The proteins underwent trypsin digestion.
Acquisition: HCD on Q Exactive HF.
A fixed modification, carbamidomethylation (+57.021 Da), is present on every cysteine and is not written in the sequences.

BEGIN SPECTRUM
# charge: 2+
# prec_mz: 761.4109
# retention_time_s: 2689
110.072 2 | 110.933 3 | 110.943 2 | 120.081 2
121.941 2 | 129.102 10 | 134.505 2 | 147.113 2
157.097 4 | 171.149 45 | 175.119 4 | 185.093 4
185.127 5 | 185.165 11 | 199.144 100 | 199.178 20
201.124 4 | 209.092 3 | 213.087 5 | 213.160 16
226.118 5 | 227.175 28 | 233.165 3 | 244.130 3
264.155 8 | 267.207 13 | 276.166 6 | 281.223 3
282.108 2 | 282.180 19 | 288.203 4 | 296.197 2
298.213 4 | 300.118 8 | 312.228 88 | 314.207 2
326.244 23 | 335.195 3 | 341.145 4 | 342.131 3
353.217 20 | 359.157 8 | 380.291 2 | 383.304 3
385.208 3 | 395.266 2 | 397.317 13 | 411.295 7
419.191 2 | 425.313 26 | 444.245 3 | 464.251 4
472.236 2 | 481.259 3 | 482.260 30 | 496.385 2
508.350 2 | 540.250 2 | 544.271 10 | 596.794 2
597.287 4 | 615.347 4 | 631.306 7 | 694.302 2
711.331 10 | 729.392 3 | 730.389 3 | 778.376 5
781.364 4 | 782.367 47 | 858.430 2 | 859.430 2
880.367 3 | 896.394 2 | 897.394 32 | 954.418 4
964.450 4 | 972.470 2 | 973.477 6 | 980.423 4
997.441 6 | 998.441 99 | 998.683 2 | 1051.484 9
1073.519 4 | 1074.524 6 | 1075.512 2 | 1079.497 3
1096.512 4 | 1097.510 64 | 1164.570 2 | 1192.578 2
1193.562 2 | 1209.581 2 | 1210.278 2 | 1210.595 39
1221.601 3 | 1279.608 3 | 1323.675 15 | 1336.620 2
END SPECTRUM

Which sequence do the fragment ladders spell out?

From precursor m/z 761.4109 and charge 2+, the neutral mass comes to 1520.807 Da.

y ladder as read from the C-terminus, with water plus a proton (19.018) as the base:
y1 185.127: +166.109 = R(+10.01)
y2 282.180: +97.053 = P
y3 353.217: +71.037 = A
y4 482.260: +129.043 = E
y5 597.287: +115.027 = D
y6 711.331: +114.044 = N
y7 782.367: +71.036 = A
y8 897.394: +115.027 = D
y9 998.441: +101.047 = T
y10 1097.510: +99.069 = V
y11 1210.595: +113.085 = L/I
y12 1323.675: +113.080 = L/I
Final y -> MH+: 198.14 = tentatively V + V

Stepping through the b ions from the N-terminus, beginning from a proton (1.007):
b2 199.144: +198.137 = tentatively V + V
b3 312.228: +113.084 = L/I
b4 425.313: +113.085 = L/I

Partial sequence: {198.137}LLVTDANDEAPR[+10.0083]. L = Leu or Ile.

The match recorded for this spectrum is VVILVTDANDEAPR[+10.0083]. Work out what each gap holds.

198.137 = VV (calculated 198.137)
The whole peptide comes to 1520.807 Da, against 1520.807 measured.

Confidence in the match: 99%
Assigned peaks: 171.149 [a(2)], 185.127 [y(1)], 185.165 [internal VI-CO], 199.144 [b(2)], 201.124 [internal VT], 213.160 [internal VI], 227.175 [internal IL], 282.180 [y(2)], 296.197 [internal LVT-H2O], 312.228 [b(3)], 314.207 [internal LVT], 326.244 [internal VIL], 353.217 [y(3)], 397.317 [a(4)], 425.313 [b(4)], 464.251 [y(4)-H2O], 482.260 [y(4)], 540.250 [y(10)-H2O^2], 596.794 [y(11)-H2O^2], 597.287 [y(5)], 694.302 [y(6)-NH3], 711.331 [y(6)], 782.367 [y(7)], 880.367 [y(8)-NH3], 897.394 [y(8)], 980.423 [y(9)-H2O], 998.441 [y(9)], 1079.497 [y(10)-H2O], 1097.510 [y(10)], 1192.578 [y(11)-H2O], 1193.562 [y(11)-NH3], 1210.595 [y(11)], 1323.675 [y(12)]